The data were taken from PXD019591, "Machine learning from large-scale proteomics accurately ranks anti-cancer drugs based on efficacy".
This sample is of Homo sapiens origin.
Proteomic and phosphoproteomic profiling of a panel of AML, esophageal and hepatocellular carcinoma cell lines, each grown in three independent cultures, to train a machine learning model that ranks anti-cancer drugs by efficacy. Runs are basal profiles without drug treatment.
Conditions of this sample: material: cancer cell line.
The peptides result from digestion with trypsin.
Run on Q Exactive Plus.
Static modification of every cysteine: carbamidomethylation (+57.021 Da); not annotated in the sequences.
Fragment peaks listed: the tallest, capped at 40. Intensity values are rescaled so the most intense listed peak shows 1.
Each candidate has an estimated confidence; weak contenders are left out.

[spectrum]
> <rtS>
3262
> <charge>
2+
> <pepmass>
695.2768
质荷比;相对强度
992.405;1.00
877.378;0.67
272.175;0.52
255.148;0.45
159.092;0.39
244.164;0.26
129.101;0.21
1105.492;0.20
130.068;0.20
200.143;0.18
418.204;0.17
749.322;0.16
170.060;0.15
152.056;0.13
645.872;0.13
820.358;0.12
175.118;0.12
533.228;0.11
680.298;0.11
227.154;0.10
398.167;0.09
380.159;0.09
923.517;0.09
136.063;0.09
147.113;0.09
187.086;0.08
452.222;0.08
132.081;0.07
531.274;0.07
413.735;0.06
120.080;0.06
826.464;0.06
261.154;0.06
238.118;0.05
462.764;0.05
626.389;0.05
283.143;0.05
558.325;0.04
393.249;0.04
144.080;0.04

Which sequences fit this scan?
WLDGAS[Phospho]FDNER [99%]

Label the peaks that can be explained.
imm. F: 120.080
imm. W: 159.092
y1: 175.118
a2: 272.175
y3: 418.204
y4: 533.228
y5: 680.298
y6-H3PO4: 749.322
y7-H3PO4: 820.358
y8-H3PO4: 877.378
y9-H3PO4: 992.405
y10-H3PO4: 1105.492

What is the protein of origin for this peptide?
E3 ubiquitin-protein ligase UBR5 (UBR5, O95071), residues 322 to 332.

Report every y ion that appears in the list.
y1, y3, y4 and y5.

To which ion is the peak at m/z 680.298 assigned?
Assignment for m/z 680.298: y5, i.e. the last 5 residues (FDNER), charge 1+.